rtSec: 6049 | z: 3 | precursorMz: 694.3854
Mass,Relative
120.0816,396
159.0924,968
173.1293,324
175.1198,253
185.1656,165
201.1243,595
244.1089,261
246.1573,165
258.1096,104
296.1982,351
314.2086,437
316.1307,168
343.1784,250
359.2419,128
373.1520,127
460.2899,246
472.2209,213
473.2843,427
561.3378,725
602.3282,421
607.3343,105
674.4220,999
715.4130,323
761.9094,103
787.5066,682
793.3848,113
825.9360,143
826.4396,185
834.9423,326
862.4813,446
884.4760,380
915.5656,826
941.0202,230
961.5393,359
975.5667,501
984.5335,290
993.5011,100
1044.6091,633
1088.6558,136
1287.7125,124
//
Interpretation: LSLVEQADHILFLEGGAIR (prob. 99%)
Modifications: none; Formula: C94H153N25O28; Calculated monoisotopic mass: 2080.1317 Da; Precursor mass error: +1.3 ppm; Share of listed intensity explained: 48%; Cleavages seen: 12 of 18; From protein: Antigen peptide transporter 1 (TAP1, Q03518); Position in protein: 703-721; Taxon: Homo sapiens; Observed mass: 2080.134 Da; Stretches of unproven order: E5-H9, A17-I18
Marked peaks: 175.12 y1, 359.24 y3, 473.28 y5, 602.33 y6, 715.41 y7, 862.48 y8, 975.57 y9, 1088.66 y10, 834.94 y15^2, 884.48 y16^2, 941.02 y17^2, 984.53 y18^2, 201.12 b2, 314.21 b3, 993.50 b9, 761.91 y14-17^2, 825.94 y15-18^2, 296.20 b3-18, 173.13 a2, 258.11 internal EQ, 120.08 imm. F, 826.44 y15-18^2 isotope

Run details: Source species: Homo sapiens. The experiment used HCD for fragmentation.